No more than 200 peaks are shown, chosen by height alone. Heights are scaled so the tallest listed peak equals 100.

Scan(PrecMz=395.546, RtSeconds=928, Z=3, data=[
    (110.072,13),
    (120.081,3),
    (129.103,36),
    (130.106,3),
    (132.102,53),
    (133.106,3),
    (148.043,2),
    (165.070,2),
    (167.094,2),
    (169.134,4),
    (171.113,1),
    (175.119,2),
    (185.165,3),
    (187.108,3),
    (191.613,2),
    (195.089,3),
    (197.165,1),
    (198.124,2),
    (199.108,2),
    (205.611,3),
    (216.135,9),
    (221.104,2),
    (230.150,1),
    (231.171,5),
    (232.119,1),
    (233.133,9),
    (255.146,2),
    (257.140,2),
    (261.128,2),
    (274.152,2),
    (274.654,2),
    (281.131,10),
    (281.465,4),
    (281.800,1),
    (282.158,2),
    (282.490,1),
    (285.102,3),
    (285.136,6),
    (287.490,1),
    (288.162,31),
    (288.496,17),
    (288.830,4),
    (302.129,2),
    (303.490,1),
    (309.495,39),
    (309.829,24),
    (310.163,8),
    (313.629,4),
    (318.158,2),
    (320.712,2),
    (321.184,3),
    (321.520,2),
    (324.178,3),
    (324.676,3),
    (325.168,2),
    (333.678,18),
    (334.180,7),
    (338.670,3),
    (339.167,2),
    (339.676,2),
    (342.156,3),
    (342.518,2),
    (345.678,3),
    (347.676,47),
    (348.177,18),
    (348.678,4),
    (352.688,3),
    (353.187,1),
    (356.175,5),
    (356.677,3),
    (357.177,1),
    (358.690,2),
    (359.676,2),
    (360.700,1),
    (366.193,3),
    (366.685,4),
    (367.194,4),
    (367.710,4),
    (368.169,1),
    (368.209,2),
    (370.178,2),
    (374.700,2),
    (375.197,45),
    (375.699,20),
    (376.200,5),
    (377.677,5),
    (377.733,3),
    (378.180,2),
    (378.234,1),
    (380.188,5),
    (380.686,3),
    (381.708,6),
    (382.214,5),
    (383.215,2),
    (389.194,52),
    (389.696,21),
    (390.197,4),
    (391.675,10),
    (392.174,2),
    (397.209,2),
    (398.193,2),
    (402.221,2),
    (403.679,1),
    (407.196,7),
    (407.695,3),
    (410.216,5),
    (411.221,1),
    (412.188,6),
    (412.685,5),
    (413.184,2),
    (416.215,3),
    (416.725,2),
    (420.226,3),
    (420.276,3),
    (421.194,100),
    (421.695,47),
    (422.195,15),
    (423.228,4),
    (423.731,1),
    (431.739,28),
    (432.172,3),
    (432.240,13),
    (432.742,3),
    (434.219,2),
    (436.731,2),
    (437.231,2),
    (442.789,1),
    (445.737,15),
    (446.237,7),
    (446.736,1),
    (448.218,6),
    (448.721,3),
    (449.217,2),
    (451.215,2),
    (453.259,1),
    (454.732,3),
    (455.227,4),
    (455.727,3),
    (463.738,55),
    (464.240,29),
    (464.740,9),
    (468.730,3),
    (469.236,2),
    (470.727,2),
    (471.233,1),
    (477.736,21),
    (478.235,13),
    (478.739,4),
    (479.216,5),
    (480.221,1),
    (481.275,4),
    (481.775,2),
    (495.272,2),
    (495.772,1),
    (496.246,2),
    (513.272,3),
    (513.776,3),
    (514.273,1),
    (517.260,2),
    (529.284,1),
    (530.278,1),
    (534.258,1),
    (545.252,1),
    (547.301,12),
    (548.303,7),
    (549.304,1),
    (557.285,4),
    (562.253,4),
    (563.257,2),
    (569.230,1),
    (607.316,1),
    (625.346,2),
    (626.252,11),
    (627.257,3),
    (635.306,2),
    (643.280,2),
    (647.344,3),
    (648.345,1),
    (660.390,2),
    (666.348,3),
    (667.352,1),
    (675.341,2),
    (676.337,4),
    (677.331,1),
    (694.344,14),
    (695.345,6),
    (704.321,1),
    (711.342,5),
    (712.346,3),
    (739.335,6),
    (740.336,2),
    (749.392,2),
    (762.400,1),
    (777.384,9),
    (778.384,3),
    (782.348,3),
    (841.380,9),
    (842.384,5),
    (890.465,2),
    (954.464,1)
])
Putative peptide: SKGHFHM[Oxidation]IVI
Assignment confidence: firm, 99%
Molecular formula: C54H85N15O13S
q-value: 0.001
Observed mass: 1183.616 Da
Specificity: one end was not made by the enzyme
Ion assignments: b7++ 421.194, y1 132.102, b7++ isotope 421.695, b6++ 347.676, b8++ 477.736, b6++ isotope 348.177, internal-HFH 422.195, b6 694.344, b8++ isotope 478.235, Imm-H 110.072, b7 841.380, b2 216.135, b7-CH4SO 777.384, b7-H2O++ 412.188, b6 isotope 695.345, y2 231.171, b7 isotope 842.384, b4 410.216, internal-GHFH 479.216, b8++ 2nd isotope 478.739, b5 557.285, b6++ 2nd isotope 348.678, b6-H2O 676.337, y1 isotope 133.106, b7-CH4SO isotope 778.384, internal-FHM[Oxidation] 432.172, b8-H2O++ 468.730, a6 666.348, b6-H2O++ 338.670, b4++ 205.611, internal-GHF 342.156, Imm-F 120.081, b2-H2O 198.124, b8-CH4SO 890.465, b8-H2O++ isotope 469.236, b3-H2O 255.146, b2-NH3 199.108, b6-NH3++ 339.167, a6 isotope 667.352, b8 954.464, internal-GHFH isotope 480.221, internal-HFHM[Oxidation] 569.230, b4 isotope 411.221, internal-FHM[Oxidation]I 545.252

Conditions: The specimen is from Homo sapiens. Conditions of this sample: material: sperm; extract: acid-extracted protamines, gel bands of protamine 1 and 2. Proteolysis: trypsin. Acquisition instrument: Orbitrap Fusion Lumos.